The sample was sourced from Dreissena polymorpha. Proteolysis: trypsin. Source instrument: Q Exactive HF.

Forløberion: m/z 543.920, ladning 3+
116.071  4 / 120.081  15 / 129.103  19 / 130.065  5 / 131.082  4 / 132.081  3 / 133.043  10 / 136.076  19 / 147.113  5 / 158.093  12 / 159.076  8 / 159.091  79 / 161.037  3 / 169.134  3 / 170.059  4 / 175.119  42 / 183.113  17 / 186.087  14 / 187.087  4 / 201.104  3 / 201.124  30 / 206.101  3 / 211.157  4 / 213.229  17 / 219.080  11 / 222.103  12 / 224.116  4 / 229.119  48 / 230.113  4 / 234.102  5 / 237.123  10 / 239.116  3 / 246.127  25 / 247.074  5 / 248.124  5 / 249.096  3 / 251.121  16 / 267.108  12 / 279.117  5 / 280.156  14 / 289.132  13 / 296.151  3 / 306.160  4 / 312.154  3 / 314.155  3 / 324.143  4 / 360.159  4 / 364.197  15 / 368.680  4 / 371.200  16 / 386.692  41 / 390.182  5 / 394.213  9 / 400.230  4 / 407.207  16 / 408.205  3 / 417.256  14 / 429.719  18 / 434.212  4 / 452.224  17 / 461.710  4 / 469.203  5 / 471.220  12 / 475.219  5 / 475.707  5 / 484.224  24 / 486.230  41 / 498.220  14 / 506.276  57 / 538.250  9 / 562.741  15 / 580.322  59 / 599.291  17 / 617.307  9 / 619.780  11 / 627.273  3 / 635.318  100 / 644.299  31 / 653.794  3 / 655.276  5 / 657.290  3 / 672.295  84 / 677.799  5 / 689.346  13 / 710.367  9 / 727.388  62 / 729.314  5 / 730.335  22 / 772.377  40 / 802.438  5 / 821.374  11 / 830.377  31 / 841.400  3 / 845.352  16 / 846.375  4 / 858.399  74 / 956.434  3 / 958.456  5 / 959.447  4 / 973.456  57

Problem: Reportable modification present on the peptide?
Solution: No, there is none to report.

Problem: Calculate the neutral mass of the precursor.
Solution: Take the m/z, subtract 1.00728, multiply what remains by 3, and you get 1628.738 Da.

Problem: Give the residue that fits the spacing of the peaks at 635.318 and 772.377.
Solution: Gap 137.059: histidine (H), residue mass 137.059.

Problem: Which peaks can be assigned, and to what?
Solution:
| m/z | ion |
|---|---|
| 120.08 | b2-NH3^2 |
| 158.09 | y1-NH3 |
| 159.09 | imm. W |
| 175.12 | y1 |
| 183.11 | int VT-H2O |
| 201.12 | int VT |
| 229.12 | int EV |
| 249.10 | int HE-H2O |
| 267.11 | int HE |
| 289.13 | y2-NH3 |
| 296.15 | int WH-CO |
| 306.16 | y2 |
| 324.14 | int WH |
| 371.20 | b3 |
| 386.69 | y6^2 |
| 390.18 | y3-NH3 |
| 407.21 | y3 |
| 469.20 | b4-NH3 |
| 471.22 | y7-NH3^2 |
| 486.23 | b4 |
| 498.22 | b8^2 |
| 506.28 | y4 |
| 538.25 | precursor-NH3^3 |
| 562.74 | b9^2 |
| 617.31 | y5-H2O |
| 635.32 | y5 |
| 644.30 | a6 |
| 653.79 | b11-H2O^2 |
| 672.30 | b6 |
| 772.38 | y6 |
| 958.46 | y7 |

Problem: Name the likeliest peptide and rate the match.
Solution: RVDDGEWHEVTMR
Posterior probability: 99%

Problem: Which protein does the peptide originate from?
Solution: Uncharacterized protein (DPMN_186528, A0A9D4DNF8), residues 331 to 343.

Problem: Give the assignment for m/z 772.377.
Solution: The ion at m/z 772.377 is y6, corresponding to the last 6 residues (HEVTMR), charge 1+.

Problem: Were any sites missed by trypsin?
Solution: 1 (after R1).